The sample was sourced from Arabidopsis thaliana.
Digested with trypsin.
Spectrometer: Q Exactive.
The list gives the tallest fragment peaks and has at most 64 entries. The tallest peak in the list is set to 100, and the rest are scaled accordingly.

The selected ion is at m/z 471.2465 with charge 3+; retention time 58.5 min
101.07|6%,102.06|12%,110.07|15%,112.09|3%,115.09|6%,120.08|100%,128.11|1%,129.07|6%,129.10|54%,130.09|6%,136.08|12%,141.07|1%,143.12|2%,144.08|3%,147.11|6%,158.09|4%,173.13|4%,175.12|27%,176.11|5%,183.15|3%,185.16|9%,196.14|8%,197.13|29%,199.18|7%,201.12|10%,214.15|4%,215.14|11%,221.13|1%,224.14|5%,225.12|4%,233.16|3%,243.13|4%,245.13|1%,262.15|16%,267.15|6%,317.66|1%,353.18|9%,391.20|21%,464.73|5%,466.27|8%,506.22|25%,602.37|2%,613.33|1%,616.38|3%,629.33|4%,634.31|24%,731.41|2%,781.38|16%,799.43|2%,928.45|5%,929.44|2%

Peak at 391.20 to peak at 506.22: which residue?
With a residue mass of 115.03, aspartate (D) matches the gap of 115.02.

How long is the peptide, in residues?
11 amino acid residues.

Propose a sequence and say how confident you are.
QLEIFFKDESR
Certainty: 0.99
Could also be: none

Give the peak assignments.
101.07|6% [a1],102.06|12% [immonium E],110.07|15% [?],112.09|3% [immonium R-17],115.09|6% [?],120.08|100% [immonium F],128.11|1% [?],129.07|6% [?],129.10|54% [?],130.09|6% [?],136.08|12% [?],141.07|1% [?],143.12|2% [?],144.08|3% [?],147.11|6% [?],158.09|4% [y1-17],173.13|4% [?],175.12|27% [y1],176.11|5% [?],183.15|3% [?],185.16|9% [?],196.14|8% [?],197.13|29% [?],199.18|7% [?],201.12|10% [?],214.15|4% [a2],215.14|11% [internal LE-28],221.13|1% [?],224.14|5% [b2-18],225.12|4% [b2-17],233.16|3% [?],243.13|4% [internal LE],245.13|1% [y2-17],262.15|16% [y2],267.15|6% [?],317.66|1% [y5^2+],353.18|9% [b3-18],391.20|21% [y3],464.73|5% [y7^2+],466.27|8% [b4-18],506.22|25% [y4],602.37|2% [?],613.33|1% [b5-18],616.38|3% [?],629.33|4% [?],634.31|24% [y5],731.41|2% [?],781.38|16% [y6],799.43|2% [?],928.45|5% [y7],929.44|2% [?]

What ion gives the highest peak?
You are looking at immonium F at m/z 120.08, which corresponds to the immonium ion of phenylalanine.

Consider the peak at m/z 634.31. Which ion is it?
Peak m/z 634.31 -> y5: the last 5 residues (KDESR), charge 1+.

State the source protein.
Vacuolar protein sorting-associated protein 35B (VPS35B, F4I0P8), residues 74 to 84 (not unique: other genes encoding it, 3).